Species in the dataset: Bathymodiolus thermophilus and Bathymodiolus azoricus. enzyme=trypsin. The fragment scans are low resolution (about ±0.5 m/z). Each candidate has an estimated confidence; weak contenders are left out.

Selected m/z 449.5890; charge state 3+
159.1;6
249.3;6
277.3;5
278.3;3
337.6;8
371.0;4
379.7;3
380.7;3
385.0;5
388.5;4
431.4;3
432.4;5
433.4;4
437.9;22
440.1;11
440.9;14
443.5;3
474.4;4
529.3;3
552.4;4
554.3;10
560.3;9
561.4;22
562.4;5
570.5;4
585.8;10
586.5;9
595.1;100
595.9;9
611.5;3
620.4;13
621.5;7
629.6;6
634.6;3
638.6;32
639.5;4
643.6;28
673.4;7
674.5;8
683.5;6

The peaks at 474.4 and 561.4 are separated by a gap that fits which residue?
Delta = 87.0; match: serine (S) (residue mass 87.0).

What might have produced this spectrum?
1. ASGDKLTISDVLK | very strong

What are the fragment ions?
[(159.1, "b2"), (388.5, "y7^2"), (474.4, "y4"), (554.3, "b6-H2O"), (561.4, "y5"), (562.4, "y5 13C"), (595.1, "y11^2"), (638.6, "y12^2"), (673.4, "b7"), (674.5, "y6")]

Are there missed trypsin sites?
1; cleavage was missed after K5.

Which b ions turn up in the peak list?
b2 and b7.

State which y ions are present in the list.
y4, y5, y6, y7, y11 and y12.